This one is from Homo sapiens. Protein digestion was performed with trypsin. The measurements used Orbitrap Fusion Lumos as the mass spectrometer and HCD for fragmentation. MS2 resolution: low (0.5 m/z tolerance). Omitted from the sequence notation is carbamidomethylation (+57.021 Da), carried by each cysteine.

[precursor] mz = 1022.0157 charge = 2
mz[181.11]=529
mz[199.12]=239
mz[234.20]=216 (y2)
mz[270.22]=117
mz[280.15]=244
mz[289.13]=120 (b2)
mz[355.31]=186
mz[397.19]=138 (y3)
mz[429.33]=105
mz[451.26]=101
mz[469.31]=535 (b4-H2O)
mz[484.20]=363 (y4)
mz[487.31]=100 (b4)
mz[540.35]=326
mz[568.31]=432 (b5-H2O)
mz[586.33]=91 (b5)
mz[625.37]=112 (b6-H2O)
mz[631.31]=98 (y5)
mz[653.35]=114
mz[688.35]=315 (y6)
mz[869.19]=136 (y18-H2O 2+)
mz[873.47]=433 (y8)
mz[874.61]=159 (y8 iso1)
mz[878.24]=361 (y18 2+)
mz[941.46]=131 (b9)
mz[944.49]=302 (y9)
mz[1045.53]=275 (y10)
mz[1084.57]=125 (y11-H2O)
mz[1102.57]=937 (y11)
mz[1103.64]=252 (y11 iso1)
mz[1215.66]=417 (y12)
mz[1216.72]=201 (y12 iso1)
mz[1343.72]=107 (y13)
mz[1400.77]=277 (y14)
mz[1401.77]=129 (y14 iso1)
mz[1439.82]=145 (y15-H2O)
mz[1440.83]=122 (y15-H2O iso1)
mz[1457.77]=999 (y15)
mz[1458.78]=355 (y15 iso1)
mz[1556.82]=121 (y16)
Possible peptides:
1) [Formyl]-FLPTVGGQLGTAGQGFSYSK - 70%
2) another sequence or form - 30%